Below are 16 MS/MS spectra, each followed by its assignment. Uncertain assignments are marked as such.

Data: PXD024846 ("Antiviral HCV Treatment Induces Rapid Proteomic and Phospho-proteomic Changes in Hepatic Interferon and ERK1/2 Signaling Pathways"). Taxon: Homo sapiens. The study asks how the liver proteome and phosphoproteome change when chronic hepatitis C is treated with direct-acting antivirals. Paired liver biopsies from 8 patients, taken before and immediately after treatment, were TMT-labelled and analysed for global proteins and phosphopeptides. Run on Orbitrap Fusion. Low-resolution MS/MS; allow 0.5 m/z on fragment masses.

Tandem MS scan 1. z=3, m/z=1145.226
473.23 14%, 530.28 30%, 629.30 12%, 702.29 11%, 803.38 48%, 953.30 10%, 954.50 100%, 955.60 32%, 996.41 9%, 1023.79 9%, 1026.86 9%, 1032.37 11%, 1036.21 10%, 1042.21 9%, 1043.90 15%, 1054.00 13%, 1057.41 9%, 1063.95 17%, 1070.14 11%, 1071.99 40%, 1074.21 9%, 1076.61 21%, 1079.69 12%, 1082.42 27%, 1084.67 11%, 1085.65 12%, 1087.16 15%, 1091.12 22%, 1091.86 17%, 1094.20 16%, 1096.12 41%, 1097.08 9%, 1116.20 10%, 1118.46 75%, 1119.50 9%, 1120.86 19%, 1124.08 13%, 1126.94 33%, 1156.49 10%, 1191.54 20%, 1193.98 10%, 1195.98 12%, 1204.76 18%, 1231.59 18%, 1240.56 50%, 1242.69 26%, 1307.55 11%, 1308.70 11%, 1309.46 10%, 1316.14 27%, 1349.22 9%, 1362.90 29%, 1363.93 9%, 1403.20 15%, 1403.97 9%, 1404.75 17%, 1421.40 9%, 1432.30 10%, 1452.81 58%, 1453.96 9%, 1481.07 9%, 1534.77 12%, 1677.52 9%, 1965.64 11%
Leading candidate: none found

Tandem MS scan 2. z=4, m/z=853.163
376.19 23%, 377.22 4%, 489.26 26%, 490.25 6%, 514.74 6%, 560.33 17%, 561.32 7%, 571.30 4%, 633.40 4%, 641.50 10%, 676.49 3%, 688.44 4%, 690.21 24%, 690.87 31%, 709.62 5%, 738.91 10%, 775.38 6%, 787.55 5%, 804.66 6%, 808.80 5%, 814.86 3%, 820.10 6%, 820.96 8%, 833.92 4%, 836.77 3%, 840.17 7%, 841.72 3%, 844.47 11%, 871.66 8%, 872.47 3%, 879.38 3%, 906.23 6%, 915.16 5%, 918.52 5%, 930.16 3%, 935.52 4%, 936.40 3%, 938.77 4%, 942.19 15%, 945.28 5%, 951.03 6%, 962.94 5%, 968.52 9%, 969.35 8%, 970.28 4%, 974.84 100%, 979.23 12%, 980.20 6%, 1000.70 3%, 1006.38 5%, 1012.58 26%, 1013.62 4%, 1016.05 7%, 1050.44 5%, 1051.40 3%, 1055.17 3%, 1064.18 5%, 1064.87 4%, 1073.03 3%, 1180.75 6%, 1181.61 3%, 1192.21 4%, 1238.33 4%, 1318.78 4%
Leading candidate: [TMT6plex]-DLLPS[Phospho]GSRDEPPPASQSTSQDC[Carbamidomethyl]SQALK[TMT6plex]
Reliability: tentative, 55%
Other possibilities: [TMT6plex]-DLLPSGS[Phospho]RDEPPPASQSTSQDC[Carbamidomethyl]SQALK[TMT6plex] [tentative, 45%]
Localization is not certain.
Assigned peaks, taking the likeliest candidate: [(376.19, "y1"), (489.26, "y2"), (560.33, "y3"), (688.44, "y4"), (775.38, "y5"), (935.52, "y6"), (1050.44, "y7"), (1016.05, "y17++"), (571.30, "b3"), (871.66, "b14++"), (1073.03, "b18++"), (641.50, "b10-H3PO4++"), (930.16, "b16-H3PO4++"), (690.21, "b10++ or b11-H3PO4++"), (979.23, "b16++ or b7"), (377.22, "y1 isotope"), (490.25, "y2 isotope"), (561.32, "y3 isotope"), (1051.40, "y7 isotope")]

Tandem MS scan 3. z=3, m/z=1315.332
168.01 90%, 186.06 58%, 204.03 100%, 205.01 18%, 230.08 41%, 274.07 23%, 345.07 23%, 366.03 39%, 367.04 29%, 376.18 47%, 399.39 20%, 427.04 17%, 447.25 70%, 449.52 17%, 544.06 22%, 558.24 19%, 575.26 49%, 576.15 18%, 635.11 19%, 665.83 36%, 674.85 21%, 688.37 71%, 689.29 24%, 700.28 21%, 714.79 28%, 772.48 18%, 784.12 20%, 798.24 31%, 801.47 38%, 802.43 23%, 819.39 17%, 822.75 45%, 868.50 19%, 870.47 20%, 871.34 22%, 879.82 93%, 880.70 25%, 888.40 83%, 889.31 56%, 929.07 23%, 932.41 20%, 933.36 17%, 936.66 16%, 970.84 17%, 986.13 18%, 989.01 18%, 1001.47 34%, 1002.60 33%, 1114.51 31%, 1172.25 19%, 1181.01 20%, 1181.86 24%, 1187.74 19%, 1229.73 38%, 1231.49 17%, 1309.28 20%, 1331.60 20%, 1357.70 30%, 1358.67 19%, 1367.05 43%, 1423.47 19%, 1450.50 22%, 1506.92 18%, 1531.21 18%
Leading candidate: [TMT6plex]-DRLS[Phospho]DSTTGADSLLDISSEADQQDLLSLLQAK[TMT6plex]
Reliability: tentative, 45%
Other possibilities: [TMT6plex]-DRLSDS[Phospho]TTGADSLLDISSEADQQDLLSLLQAK[TMT6plex] [doubtful, 20%]; [TMT6plex]-DRLSDSTT[Phospho]GADSLLDISSEADQQDLLSLLQAK[TMT6plex] [doubtful, 15%]; [TMT6plex]-DRLSDST[Phospho]TGADSLLDISSEADQQDLLSLLQAK[TMT6plex] [doubtful, 10%]
Localization is not certain.
Assigned peaks, taking the likeliest candidate: [(376.18, "y1"), (447.25, "y2"), (575.26, "y3"), (688.37, "y4"), (801.47, "y5"), (888.40, "y6"), (1001.47, "y7"), (1114.51, "y8"), (1229.73, "y9"), (1357.70, "y10"), (345.07, "b1"), (714.79, "b11++"), (871.34, "b14++"), (929.07, "b15++"), (1172.25, "b20++"), (870.47, "y6-H2O"), (798.24, "b5-H3PO4"), (665.83, "b11-H3PO4++"), (879.82, "b15-H3PO4++"), (936.66, "b16-H3PO4++"), (1181.01, "b21-H3PO4++"), (1367.05, "b24-H3PO4++"), (558.24, "y3-NH3 or y8++"), (576.15, "y3 isotope"), (689.29, "y4 isotope"), (802.43, "y5 isotope"), (889.31, "y6 isotope"), (1358.67, "y10 isotope")]

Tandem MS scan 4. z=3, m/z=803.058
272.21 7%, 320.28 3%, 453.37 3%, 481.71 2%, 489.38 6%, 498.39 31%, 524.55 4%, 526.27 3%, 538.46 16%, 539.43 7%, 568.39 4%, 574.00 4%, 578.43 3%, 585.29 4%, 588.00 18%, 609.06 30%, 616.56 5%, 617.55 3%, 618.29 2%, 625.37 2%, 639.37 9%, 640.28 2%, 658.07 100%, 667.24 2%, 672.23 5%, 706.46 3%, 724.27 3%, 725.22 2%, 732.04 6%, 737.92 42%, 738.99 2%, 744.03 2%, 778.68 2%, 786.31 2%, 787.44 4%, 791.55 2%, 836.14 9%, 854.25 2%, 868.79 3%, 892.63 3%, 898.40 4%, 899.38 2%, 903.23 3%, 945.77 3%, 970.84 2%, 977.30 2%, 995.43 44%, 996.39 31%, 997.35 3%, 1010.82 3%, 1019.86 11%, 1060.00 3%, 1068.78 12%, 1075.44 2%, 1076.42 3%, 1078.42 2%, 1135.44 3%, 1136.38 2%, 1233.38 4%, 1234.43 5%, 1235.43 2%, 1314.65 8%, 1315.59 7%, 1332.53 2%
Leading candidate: [TMT6plex]-RAS[Phospho]LPAGLVGT[Phospho]PPESPSEPR
Reliability: confident, 99%
Assigned peaks: [(272.21, "y2"), (585.29, "y5"), (672.23, "y6"), (898.40, "y8"), (995.43, "y9"), (498.39, "y9++"), (1233.38, "y11"), (1332.53, "y12"), (836.14, "y16++"), (892.63, "y17++"), (481.71, "b7++"), (1075.44, "b8"), (538.46, "b8++"), (588.00, "b9++"), (1068.78, "b18++"), (1078.42, "y10-H3PO4"), (1135.44, "y11-H3PO4"), (609.06, "y11-NH3++"), (526.27, "b3-H3PO4"), (639.37, "b4-H3PO4"), (320.28, "b4-H3PO4++"), (489.38, "b8-H3PO4++"), (658.07, "b11-H3PO4++"), (706.46, "b12-H3PO4++"), (1019.86, "b18-H3PO4++"), (640.28, "b4-H3PO4 isotope"), (899.38, "y8 isotope"), (996.39, "y9 isotope"), (1136.38, "y11-H3PO4 isotope")]

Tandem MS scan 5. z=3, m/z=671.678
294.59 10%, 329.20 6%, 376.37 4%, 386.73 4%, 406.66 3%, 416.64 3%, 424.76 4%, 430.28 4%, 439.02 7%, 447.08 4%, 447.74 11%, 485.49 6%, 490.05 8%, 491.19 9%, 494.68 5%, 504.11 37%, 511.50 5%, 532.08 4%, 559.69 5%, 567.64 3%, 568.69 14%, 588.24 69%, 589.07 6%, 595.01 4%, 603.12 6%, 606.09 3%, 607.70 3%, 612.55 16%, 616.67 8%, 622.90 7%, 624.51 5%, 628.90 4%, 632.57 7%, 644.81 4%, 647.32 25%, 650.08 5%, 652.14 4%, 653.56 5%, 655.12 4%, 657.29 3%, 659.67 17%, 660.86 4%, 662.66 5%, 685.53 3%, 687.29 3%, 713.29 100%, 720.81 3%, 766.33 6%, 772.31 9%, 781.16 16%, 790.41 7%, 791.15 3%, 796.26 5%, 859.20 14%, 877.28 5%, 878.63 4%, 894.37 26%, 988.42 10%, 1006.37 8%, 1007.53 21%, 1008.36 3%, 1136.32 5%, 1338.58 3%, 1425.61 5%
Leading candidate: [TMT6plex]-SS[Phospho]PSLLIESDSPDK[TMT6plex]
Reliability: leaning, 80%
Other possibilities: [TMT6plex]-SSPS[Phospho]LLIESDSPDK[TMT6plex] [doubtful, 10%]; [TMT6plex]-S[Phospho]SPSLLIESDSPDK[TMT6plex] [doubtful, 5%]
Localization is not certain.
Assigned peaks, taking the likeliest candidate: [(491.19, "y2"), (588.24, "y3"), (294.59, "y3++"), (790.41, "y5"), (877.28, "y6"), (1006.37, "y7"), (616.67, "y9++"), (781.16, "b5"), (894.37, "b6"), (447.74, "b6++"), (1007.53, "b7"), (568.69, "b8++"), (612.55, "b9++"), (1338.58, "b10"), (1425.61, "b11"), (713.29, "b11++"), (657.29, "y4-H2O"), (772.31, "y5-H2O"), (988.42, "y7-H2O"), (650.08, "b4-H2O"), (504.11, "b7++ or y7++"), (589.07, "y3 isotope"), (1008.36, "b7 isotope")]

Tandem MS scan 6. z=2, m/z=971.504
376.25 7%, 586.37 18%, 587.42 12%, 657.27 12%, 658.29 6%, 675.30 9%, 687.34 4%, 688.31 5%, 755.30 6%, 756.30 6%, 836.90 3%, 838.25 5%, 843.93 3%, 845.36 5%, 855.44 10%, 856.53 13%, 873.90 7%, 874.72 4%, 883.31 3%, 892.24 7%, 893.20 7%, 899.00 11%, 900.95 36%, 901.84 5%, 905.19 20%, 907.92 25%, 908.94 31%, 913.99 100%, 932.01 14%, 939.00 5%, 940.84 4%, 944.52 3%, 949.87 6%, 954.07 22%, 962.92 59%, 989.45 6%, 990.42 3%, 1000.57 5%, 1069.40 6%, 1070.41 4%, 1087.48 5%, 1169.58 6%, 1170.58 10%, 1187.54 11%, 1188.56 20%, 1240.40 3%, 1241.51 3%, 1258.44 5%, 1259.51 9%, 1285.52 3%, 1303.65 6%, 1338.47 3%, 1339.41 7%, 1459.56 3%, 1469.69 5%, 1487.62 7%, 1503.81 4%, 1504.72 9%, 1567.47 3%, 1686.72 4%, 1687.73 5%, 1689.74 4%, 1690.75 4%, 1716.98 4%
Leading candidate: [TMT6plex]-RS[Phospho]SDTSGSPATPLK[TMT6plex]
Reliability: doubtful, 25%
Other possibilities: [TMT6plex]-RSSDTS[Phospho]GSPATPLK[TMT6plex] [doubtful, 25%]; [TMT6plex]-RSS[Phospho]DTSGSPATPLK[TMT6plex] [doubtful, 20%]; [TMT6plex]-RSSDTSGS[Phospho]PATPLK[TMT6plex] [doubtful, 15%]
Localization is not certain.
Assigned peaks, taking the likeliest candidate: [(376.25, "y1"), (586.37, "y3"), (687.34, "y4"), (855.44, "y6"), (1187.54, "y10"), (755.30, "b4"), (856.53, "b5"), (1000.57, "b7"), (1087.48, "b8"), (1169.58, "y10-H2O"), (1170.58, "y10-NH3"), (657.27, "b4-H3PO4"), (838.25, "b5-H2O"), (845.36, "b6-H3PO4"), (989.45, "b8-H3PO4"), (1069.40, "b8-H2O"), (1258.44, "b11-H3PO4"), (1338.47, "b11-H2O"), (1339.41, "b11-NH3"), (962.92, "parent-H2O++"), (658.29, "b4-H3PO4 isotope"), (990.42, "b8-H3PO4 isotope")]

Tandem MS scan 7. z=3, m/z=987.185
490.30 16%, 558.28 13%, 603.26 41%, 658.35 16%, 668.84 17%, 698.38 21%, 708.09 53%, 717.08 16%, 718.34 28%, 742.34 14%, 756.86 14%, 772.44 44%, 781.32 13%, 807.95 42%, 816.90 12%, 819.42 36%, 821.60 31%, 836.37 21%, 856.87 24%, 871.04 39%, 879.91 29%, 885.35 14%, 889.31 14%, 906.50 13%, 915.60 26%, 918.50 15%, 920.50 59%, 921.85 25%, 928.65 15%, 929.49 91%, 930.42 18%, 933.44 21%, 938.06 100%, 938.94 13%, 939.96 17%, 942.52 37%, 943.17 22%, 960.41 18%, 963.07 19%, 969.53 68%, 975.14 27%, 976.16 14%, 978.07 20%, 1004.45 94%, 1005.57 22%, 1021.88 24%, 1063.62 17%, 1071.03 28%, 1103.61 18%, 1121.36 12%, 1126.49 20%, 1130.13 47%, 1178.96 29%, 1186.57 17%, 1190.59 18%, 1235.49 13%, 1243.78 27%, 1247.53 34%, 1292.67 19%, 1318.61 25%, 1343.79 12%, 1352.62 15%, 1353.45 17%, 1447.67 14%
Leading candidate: [TMT6plex]-QGHRPLS[Phospho]QSIVEAGSVGQTDLNK[TMT6plex]
Reliability: tentative, 50%
Other possibilities: [TMT6plex]-QGHRPLSQS[Phospho]IVEAGSVGQTDLNK[TMT6plex] [tentative, 45%]
Localization is not certain.
Assigned peaks, taking the likeliest candidate: [(490.30, "y2"), (603.26, "y3"), (718.34, "y4"), (819.42, "y5"), (1004.45, "y7"), (1103.61, "y8"), (1190.59, "y9"), (1247.53, "y10"), (1318.61, "y11"), (1447.67, "y12"), (938.06, "y16++"), (1126.49, "y19++"), (918.50, "b6"), (756.86, "b11++"), (821.60, "b12++"), (856.87, "b13++"), (885.35, "b14++"), (1071.03, "b18++"), (1121.36, "b19++"), (1178.96, "b20++"), (1235.49, "b21++"), (658.35, "b10-H3PO4++"), (708.09, "b11-H3PO4++"), (772.44, "b12-H3PO4++"), (807.95, "b13-H3PO4++"), (836.37, "b14-H3PO4++"), (879.91, "b15-H3PO4++"), (969.53, "b16-H2O++"), (1130.13, "b20-H3PO4++"), (1186.57, "b21-H3PO4++"), (1243.78, "b22-H3PO4++"), (1021.88, "y17++ or b18-H3PO4++"), (1292.67, "b22++ or y22-H2O++"), (1005.57, "y7 isotope")]

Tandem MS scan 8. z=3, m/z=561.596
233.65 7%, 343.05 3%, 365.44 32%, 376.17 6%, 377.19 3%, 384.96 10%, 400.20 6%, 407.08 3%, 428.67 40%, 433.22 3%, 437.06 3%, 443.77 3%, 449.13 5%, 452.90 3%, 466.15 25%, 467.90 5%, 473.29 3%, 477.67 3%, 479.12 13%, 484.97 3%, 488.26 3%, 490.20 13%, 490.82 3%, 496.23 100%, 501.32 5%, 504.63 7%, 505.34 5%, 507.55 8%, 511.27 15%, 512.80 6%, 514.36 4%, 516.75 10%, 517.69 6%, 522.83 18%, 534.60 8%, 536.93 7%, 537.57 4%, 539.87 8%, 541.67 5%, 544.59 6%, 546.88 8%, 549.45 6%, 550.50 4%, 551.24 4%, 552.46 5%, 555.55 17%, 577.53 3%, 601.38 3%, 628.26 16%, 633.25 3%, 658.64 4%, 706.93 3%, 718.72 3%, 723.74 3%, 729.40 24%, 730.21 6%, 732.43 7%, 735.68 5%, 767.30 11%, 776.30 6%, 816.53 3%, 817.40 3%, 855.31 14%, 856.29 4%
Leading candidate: [TMT6plex]-LGEVTGS[Phospho]PS[Phospho]PPPR
Reliability: fairly confident, 85%
Other possibilities: [TMT6plex]-LGEVT[Phospho]GSPS[Phospho]PPPR [doubtful, 10%]
Localization is not certain.
Assigned peaks, taking the likeliest candidate: [(466.15, "y4"), (365.44, "y6++"), (343.05, "b1"), (628.26, "b4"), (729.40, "b5"), (479.12, "y9-H3PO4++"), (511.27, "b3-H2O"), (855.31, "b7-H3PO4"), (516.75, "b8-H2O++"), (428.67, "y8-H3PO4++ or b7-H3PO4++"), (555.55, "parent-H2O+++")]

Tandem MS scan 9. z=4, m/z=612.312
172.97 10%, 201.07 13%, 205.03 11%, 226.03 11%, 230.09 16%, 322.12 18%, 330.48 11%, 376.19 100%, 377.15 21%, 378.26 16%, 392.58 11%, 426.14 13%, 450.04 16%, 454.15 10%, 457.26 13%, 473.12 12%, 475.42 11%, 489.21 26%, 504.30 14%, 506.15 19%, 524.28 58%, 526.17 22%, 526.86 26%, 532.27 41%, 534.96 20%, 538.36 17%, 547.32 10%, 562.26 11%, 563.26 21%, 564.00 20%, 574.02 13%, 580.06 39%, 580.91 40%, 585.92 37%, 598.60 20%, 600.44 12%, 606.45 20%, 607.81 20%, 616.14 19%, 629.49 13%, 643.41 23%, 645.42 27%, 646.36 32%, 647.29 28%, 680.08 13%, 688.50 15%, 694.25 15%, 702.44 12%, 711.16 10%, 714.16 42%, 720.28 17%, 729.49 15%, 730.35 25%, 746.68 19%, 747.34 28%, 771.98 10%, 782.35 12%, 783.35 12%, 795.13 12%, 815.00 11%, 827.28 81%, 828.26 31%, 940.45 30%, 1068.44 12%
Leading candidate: [TMT6plex]-SS[Phospho]DDLLAGM[Oxidation]AGGVTVTNGVK[TMT6plex]
Reliability: leaning, 65%
Other possibilities: [TMT6plex]-S[Phospho]SDDLLAGM[Oxidation]AGGVTVTNGVK[TMT6plex] [doubtful, 30%]
Localization is not certain.
Assigned peaks, taking the likeliest candidate: [(376.19, "y1"), (475.42, "y2"), (532.27, "y3"), (646.36, "y4"), (747.34, "y5"), (524.28, "y8++"), (580.91, "y10++"), (714.16, "b4"), (827.28, "b5"), (940.45, "b6"), (1068.44, "b8"), (730.35, "y5-NH3"), (616.14, "b4-H3PO4 or y11++"), (377.15, "y1 isotope"), (828.26, "b5 isotope")]

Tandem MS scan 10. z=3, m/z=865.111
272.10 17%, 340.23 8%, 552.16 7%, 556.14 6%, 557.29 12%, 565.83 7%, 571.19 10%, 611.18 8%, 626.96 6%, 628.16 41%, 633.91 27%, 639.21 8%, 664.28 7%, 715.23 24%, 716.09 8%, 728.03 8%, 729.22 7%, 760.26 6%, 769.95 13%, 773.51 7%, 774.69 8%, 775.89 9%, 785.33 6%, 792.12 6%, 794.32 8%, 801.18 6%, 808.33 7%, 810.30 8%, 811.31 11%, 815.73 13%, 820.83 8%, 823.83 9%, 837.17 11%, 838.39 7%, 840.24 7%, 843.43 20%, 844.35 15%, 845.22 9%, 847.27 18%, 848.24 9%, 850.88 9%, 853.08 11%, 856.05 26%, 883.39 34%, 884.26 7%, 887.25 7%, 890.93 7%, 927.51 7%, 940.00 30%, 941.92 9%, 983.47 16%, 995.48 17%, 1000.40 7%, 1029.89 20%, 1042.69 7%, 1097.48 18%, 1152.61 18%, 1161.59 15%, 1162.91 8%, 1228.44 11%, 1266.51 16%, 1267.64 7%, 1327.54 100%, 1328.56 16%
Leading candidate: [TMT6plex]-TAS[Phospho]FGNILDVPEIVISGNGQPR
Reliability: leaning, 75%
Other possibilities: [TMT6plex]-T[Phospho]ASFGNILDVPEIVISGNGQPR [doubtful, 25%]
Localization is not certain.
Assigned peaks, taking the likeliest candidate: [(272.10, "y2"), (571.19, "y5"), (628.16, "y6"), (715.23, "y7"), (927.51, "y9"), (1266.51, "y12"), (633.91, "y12++"), (887.25, "b6"), (1000.40, "b7"), (557.29, "b8++"), (1228.44, "b9"), (1327.54, "b10"), (883.39, "b14++"), (940.00, "b15++"), (983.47, "b16++"), (1097.48, "b19++"), (1161.59, "b20++"), (611.18, "y6-NH3"), (810.30, "y8-H2O"), (811.31, "y8-NH3"), (785.33, "b13-H3PO4++"), (890.93, "b15-H3PO4++"), (1152.61, "b20-H2O++"), (716.09, "y7 isotope"), (1267.64, "y12 isotope"), (1328.56, "b10 isotope")]

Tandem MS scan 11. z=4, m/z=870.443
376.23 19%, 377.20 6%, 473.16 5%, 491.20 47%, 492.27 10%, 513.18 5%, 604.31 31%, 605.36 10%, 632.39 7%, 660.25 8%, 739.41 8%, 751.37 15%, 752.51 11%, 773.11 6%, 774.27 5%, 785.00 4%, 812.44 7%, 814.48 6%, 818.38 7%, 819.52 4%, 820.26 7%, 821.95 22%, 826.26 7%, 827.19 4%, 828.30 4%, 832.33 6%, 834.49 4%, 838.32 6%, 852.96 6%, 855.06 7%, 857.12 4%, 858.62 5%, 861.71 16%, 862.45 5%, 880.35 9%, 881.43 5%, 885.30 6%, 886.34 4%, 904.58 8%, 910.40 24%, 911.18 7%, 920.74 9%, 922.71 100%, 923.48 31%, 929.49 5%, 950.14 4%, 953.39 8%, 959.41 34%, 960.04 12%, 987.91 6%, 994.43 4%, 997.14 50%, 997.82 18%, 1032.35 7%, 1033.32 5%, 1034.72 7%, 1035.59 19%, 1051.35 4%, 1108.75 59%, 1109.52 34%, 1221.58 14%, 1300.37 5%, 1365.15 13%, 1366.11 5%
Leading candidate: no confident match

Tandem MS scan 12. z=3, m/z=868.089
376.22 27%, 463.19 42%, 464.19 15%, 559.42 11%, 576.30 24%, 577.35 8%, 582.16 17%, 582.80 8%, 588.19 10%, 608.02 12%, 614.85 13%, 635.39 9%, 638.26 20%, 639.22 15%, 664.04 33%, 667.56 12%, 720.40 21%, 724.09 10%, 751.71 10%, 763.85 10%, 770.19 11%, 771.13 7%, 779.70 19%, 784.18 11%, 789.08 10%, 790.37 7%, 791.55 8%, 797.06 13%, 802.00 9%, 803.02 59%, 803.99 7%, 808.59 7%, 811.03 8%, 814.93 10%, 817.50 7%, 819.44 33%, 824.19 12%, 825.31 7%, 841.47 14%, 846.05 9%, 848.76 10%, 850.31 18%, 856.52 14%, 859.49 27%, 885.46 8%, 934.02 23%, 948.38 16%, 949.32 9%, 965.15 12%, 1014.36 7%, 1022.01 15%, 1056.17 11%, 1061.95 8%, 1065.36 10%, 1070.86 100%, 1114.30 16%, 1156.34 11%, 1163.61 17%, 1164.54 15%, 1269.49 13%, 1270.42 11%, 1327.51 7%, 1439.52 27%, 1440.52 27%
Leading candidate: [TMT6plex]-ELS[Phospho]GESDELGISQDEQLSK[TMT6plex]
Reliability: leaning, 75%
Other possibilities: [TMT6plex]-ELSGES[Phospho]DELGISQDEQLSK[TMT6plex] [doubtful, 25%]
Localization is not certain.
Assigned peaks, taking the likeliest candidate: [(376.22, "y1"), (463.19, "y2"), (576.30, "y3"), (948.38, "y6"), (1163.61, "y8"), (667.56, "y10++"), (724.09, "y11++"), (846.05, "y13++"), (825.31, "b5"), (1156.34, "b8"), (1269.49, "b9"), (635.39, "b9++"), (664.04, "b10++"), (1439.52, "b11"), (720.40, "b11++"), (763.85, "b12++"), (885.46, "b14++"), (1014.36, "b16++"), (1070.86, "b17++"), (614.85, "b10-H3PO4++"), (965.15, "b16-H3PO4++"), (464.19, "y2 isotope"), (577.35, "y3 isotope"), (949.32, "y6 isotope"), (1164.54, "y8 isotope"), (1270.42, "b9 isotope"), (1440.52, "b11 isotope")]

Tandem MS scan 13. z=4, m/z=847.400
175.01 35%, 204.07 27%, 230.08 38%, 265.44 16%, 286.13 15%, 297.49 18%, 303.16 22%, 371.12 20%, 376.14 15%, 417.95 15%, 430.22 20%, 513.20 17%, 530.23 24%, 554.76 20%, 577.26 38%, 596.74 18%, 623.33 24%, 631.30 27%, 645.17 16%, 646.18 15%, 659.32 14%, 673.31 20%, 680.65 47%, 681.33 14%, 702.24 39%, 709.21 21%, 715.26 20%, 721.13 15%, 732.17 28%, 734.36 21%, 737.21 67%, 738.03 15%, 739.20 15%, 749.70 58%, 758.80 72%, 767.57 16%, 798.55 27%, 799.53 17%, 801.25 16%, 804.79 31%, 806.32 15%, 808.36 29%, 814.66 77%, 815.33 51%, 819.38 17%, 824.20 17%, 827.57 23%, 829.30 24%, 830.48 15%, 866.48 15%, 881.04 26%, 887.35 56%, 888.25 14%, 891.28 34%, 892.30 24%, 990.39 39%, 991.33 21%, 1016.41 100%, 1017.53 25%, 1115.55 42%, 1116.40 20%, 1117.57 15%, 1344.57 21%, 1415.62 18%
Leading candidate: [TMT6plex]-EAM[Oxidation]C[Carbamidomethyl]PGVSGEDS[Phospho]SLLLATQVEGQATNLQR
Reliability: doubtful, 35%
Other possibilities: [TMT6plex]-EAM[Oxidation]C[Carbamidomethyl]PGVS[Phospho]GEDSSLLLATQVEGQATNLQR [doubtful, 30%]; [TMT6plex]-EAM[Oxidation]C[Carbamidomethyl]PGVSGEDSS[Phospho]LLLATQVEGQATNLQR [doubtful, 30%]
Localization is not certain.
Assigned peaks, taking the likeliest candidate: [(175.01, "y1"), (303.16, "y2"), (530.23, "y4"), (631.30, "y5"), (702.24, "y6"), (887.35, "y8"), (1016.41, "y9"), (1115.55, "y10"), (1344.57, "y12"), (1415.62, "y13"), (430.22, "b2"), (577.26, "b3"), (737.21, "b4"), (891.28, "b6"), (990.39, "b7"), (286.13, "y2-NH3"), (513.20, "y4-NH3"), (824.20, "b14-H3PO4++"), (881.04, "b15-H3PO4++"), (709.21, "a4"), (806.32, "a5"), (738.03, "b4 isotope"), (888.25, "y8 isotope"), (892.30, "b6 isotope"), (991.33, "b7 isotope"), (1017.53, "y9 isotope")]

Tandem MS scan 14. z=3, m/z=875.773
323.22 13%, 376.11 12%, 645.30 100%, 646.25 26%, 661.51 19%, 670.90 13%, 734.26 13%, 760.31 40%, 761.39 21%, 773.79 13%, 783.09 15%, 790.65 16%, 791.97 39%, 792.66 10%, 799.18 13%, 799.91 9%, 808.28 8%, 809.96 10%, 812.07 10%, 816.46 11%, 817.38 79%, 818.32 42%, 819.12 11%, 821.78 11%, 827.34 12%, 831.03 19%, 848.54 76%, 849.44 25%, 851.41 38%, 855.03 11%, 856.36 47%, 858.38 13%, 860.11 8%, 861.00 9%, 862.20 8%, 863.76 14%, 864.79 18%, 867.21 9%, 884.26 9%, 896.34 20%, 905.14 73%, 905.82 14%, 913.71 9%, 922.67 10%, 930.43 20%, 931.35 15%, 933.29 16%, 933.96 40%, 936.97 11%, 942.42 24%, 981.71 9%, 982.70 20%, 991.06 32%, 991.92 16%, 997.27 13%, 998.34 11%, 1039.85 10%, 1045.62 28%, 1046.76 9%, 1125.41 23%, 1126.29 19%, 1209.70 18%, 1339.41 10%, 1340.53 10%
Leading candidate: unknown

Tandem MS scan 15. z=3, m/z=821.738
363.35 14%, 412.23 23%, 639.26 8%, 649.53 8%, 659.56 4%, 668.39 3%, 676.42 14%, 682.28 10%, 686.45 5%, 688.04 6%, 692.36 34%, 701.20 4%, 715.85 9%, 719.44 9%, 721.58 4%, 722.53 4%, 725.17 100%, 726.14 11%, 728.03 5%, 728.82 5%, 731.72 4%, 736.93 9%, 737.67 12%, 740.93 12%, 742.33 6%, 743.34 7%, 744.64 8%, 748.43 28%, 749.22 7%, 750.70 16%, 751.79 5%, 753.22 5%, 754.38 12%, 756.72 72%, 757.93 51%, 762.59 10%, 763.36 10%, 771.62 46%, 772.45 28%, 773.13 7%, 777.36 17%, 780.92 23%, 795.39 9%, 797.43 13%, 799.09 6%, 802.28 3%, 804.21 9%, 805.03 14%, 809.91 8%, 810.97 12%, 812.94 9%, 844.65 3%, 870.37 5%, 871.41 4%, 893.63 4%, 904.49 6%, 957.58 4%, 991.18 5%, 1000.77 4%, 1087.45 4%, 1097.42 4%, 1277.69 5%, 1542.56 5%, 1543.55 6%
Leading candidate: [TMT6plex]-S[Phospho]K[TMT6plex]S[Phospho]PPK[TMT6plex]SPEEEGAVSS
Reliability: leaning, 80%
Other possibilities: [TMT6plex]-SK[TMT6plex]S[Phospho]PPK[TMT6plex]S[Phospho]PEEEGAVSS [doubtful, 10%]
Localization is not certain.
Assigned peaks, taking the likeliest candidate: [(363.35, "y4"), (754.38, "b2"), (736.93, "b6++"), (639.26, "b10+++"), (682.28, "b11+++"), (412.23, "b3-H3PO4++"), (688.04, "b6-H3PO4++"), (731.72, "b7-H3PO4++"), (844.65, "b9-H3PO4++"), (649.53, "b11-H3PO4+++"), (692.36, "b13-H3PO4+++"), (725.17, "b14-H3PO4+++ or b13+++"), (763.36, "y13-NH3++ or y13-H2O++"), (771.62, "y13++ or b7-H2O++")]

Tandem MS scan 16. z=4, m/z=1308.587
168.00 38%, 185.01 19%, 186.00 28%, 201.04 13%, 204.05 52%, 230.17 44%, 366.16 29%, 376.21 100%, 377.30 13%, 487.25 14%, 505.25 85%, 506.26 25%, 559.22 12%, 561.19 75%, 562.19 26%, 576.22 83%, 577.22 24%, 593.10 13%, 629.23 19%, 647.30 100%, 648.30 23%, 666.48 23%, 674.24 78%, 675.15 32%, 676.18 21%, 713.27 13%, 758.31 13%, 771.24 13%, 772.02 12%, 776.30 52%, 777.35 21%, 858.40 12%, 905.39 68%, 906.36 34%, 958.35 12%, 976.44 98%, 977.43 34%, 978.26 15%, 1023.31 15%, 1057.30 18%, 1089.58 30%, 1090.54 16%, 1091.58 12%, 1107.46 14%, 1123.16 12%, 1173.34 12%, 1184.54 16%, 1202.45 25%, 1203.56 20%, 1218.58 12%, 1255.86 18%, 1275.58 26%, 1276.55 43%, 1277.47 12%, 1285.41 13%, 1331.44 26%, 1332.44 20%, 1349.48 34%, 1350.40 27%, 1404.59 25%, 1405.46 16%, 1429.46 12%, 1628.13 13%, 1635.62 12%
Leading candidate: none found